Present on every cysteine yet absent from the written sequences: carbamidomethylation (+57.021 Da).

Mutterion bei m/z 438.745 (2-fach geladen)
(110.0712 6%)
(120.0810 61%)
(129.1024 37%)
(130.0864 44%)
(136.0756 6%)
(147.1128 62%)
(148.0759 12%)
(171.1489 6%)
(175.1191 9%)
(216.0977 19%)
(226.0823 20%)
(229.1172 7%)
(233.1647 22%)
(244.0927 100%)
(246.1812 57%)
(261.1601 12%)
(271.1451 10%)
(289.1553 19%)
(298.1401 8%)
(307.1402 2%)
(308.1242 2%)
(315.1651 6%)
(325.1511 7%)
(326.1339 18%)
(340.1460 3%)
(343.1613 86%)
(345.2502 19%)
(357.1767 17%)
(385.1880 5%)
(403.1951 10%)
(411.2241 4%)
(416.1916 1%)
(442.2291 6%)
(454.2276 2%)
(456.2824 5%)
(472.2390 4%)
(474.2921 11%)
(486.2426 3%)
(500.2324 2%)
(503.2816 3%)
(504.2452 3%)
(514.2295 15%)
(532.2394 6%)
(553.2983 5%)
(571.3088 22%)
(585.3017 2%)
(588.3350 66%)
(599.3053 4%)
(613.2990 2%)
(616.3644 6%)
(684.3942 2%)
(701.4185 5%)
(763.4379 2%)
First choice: (+27.99)-FINEVVK
Est. probability: 0.85
Lower-ranked matches: something unlisted - 0.15
PTMs: formylation on the N-terminus
Calculated mass: 875.4753 Da
Explained intensity: 85%
Bond coverage: 6 of 6
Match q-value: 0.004
Precursor neutral mass: 875.475 Da
Fragment annotation: [(147.1128, "y(1)"), (246.1812, "y(2)"), (345.2502, "y(3)"), (474.2921, "y(4)"), (588.3350, "y(5)"), (701.4185, "y(6)"), (289.1553, "b(2)"), (403.1951, "b(3)"), (532.2394, "b(4)"), (129.1024, "y(1)-H2O"), (130.0864, "y(1)-NH3"), (456.2824, "y(4)-H2O"), (571.3088, "y(5)-NH3"), (684.3942, "y(6)-NH3"), (271.1451, "b(2)-H2O"), (385.1880, "b(3)-H2O"), (514.2295, "b(4)-H2O"), (613.2990, "b(5)-H2O"), (148.0759, "a(1)"), (261.1601, "a(2)"), (504.2452, "a(4)"), (216.0977, "internal-NE-CO"), (226.0823, "internal-NE-H2O"), (229.1172, "internal-EV"), (244.0927, "internal-NE"), (325.1511, "internal-NEV-H2O"), (343.1613, "internal-NEV"), (357.1767, "internal-INE"), (442.2291, "internal-NEVV"), (120.0810, "immonium F")]

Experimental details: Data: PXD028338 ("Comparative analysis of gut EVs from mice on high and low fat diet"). The origin of the sample is Mus musculus. Recorded for this sample: material: small intestine-derived extracellular vesicles; treatment: high-fat diet; extract: ultracentrifugation and sucrose cushion EV pellet. Protein cleavage by trypsin. Instrument: Q Exactive HF.